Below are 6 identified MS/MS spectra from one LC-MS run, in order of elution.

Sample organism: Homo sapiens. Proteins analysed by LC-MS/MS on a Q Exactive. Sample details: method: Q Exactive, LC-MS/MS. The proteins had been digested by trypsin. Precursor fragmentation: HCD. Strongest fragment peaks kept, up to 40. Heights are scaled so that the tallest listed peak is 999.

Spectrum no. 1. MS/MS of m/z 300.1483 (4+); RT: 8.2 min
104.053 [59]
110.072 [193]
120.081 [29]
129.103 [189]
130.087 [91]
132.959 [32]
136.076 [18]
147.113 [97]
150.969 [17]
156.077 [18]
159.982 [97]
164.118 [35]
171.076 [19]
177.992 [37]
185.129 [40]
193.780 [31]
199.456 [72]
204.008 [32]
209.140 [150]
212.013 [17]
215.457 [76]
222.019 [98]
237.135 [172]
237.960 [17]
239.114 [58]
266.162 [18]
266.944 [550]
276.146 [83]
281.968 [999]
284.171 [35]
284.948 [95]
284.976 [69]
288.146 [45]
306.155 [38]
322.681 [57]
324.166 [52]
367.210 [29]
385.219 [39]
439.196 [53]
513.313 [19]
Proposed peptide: HVSDDMKTHK [0.99]
PTMs: none; Molecular formula: C49H80N16O17S
Peak identities:
ion	m/z
imm H	110.07
y1-H2O+	129.10
b2+	237.14
a2+	209.14
y1+	147.11
y1-NH3+	130.09
y5+++	215.46
imm M	104.05
y5++	322.68
b4+	439.20
b3+	324.17
y3+	385.22
b3-H2O+	306.16
y2+	284.17
y3-H2O+	367.21
y4+	513.31
y2-H2O+	266.16

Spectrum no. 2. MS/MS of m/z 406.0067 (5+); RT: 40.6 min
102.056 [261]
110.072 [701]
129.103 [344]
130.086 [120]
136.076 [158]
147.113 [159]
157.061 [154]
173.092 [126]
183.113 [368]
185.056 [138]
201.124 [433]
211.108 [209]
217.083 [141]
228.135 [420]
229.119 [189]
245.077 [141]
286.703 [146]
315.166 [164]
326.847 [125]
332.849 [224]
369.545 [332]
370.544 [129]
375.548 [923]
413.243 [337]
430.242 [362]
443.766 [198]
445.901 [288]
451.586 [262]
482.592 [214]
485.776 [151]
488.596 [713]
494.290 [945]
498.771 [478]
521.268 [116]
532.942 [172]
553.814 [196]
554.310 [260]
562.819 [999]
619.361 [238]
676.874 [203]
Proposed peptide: LNSN[+0.9840]DEDIHTANERRLK [0.90]; or LN[+0.9840]SNDEDIHTANERRLK [0.05]
PTMs: deamidation on N4; Molecular formula: C82H136N28O32
Peak identities (best match):
ion	m/z
y9++	562.82
y8++	494.29
y9+++	375.55
imm H	110.07
DI-CO internal	201.12
b2+	228.14
y1-H2O+	129.10
y10+++	413.24
y11+++	451.59
imm E	102.06
y9-NH3++	554.31
y10++	619.36
b2-NH3+	211.11
y11++	676.87
y7++	443.77
y9-H2O++	553.81
DI internal	229.12
y13+++	532.94
b3+	315.17
y1+	147.11
y8-NH3++	485.78
y4++	286.70
DE-CO internal	217.08
DE internal	245.08
TA internal	173.09
y1-NH3+	130.09

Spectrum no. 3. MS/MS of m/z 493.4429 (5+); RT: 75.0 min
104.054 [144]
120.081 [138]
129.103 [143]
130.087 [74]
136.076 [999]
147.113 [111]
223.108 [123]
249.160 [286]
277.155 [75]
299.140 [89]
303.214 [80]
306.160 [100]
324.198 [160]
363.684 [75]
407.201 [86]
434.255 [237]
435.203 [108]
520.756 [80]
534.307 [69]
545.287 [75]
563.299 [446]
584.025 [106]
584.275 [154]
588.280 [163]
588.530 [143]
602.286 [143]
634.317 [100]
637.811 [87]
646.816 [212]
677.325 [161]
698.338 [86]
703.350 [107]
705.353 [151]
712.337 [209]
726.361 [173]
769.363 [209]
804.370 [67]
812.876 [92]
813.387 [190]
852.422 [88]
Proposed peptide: IYREIDVDRSGTMNSYEMRK [0.90]
PTMs: none; Molecular formula: C103H167N31O35S2
Peak identities:
ion	m/z
imm Y	136.08
y4+	563.30
a2+	249.16
y3+	434.26
y6+	813.39
y5+	726.36
imm M	104.05
y1-H2O+	129.10
y1+	147.11
y11+++	435.20
y6++	407.20
y2+	303.21
y4-H2O+	545.29
y5++	363.68
b2+	277.16
y1-NH3+	130.09

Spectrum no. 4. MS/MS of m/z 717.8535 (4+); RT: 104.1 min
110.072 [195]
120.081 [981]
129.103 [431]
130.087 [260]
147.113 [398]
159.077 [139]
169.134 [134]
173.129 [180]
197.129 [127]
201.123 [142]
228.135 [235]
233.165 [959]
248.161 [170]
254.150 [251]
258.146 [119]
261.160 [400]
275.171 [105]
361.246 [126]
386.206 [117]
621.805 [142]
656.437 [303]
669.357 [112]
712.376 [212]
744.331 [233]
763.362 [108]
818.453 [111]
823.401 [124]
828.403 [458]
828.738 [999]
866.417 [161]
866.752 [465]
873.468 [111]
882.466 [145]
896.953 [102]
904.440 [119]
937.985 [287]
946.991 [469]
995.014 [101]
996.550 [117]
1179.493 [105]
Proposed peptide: ASINPVTGRVEEKPPNPMEGMTEEQK [0.90]
PTMs: none; Molecular formula: C120H198N34O43S2
Peak identities:
ion	m/z
y22+++ iso1	828.74
y23+++ iso1	866.75
y22+++	828.40
y1-H2O+	129.10
y1+	147.11
y1-NH3+	130.09
b3-H2O+	254.15
y13++	744.33
y23+++	866.42
b2+	159.08
y2-NH3+	258.15
b4+	386.21
y2+	275.17
y10+	1179.49

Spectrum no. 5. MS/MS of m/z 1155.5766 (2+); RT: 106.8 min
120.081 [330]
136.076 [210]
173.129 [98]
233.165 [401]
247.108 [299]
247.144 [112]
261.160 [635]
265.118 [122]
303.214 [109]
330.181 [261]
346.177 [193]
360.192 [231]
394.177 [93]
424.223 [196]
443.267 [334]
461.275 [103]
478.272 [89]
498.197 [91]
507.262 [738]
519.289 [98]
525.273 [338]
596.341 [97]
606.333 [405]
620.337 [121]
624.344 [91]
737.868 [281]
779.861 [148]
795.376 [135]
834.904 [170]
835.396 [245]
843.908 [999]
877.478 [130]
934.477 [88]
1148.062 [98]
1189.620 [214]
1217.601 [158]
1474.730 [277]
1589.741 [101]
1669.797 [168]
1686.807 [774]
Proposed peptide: FLYTVPN[+0.9840]GNNPTGNSLTSERK [0.98]
PTMs: deamidation on N7; Molecular formula: C100H156N28O35
Peak identities:
ion	m/z
y16++	843.91
y16+	1686.81
b4-H2O+	507.26
b2+	261.16
b5-H2O+	606.33
a2+	233.17
b4+	525.27
imm F	120.08
YT-H2O internal	247.11
y14++	737.87
y14+	1474.73
y16-NH3++	835.40
y11+	1189.62
imm Y	136.08
b3+	424.22
y16-H2O++	834.90
y16-NH3+	1669.80
y15++	795.38
YT internal	265.12
y5+	620.34
y2+	303.21
y15+	1589.74
y4+	519.29
a5+	596.34
PN[+0.9840]GNN internal	498.20
b5+	624.34

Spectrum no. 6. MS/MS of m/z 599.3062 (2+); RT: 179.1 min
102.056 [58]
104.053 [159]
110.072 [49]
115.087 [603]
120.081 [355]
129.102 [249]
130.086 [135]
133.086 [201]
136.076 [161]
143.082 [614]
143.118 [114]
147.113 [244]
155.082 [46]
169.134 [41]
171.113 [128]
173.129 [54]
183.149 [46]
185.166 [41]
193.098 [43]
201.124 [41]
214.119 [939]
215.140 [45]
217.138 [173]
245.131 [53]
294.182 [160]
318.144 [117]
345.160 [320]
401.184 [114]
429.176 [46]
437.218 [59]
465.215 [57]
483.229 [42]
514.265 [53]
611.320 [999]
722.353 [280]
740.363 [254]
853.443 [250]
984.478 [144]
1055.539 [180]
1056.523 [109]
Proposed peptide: [+43.0058]-VAMIEPGYFK [0.99]
PTMs: carbamylation on the N-terminus; Molecular formula: C56H84N12O15S
Peak identities:
ion	m/z
y5+	611.32
b2+	214.12
b1+	143.08
a1+	115.09
imm F	120.08
b3+	345.16
y6-H2O+	722.35
y6+	740.36
y7+	853.44
y1-H2O+	129.10
y1+	147.11
MI-CO internal	217.14
imm Y	136.08
y2+	294.18
imm M	104.05
y1-NH3+	130.09
PGY internal	318.14
imm E	102.06
PGYF internal	465.22
MI internal	245.13
y4+	514.27
PG internal	155.08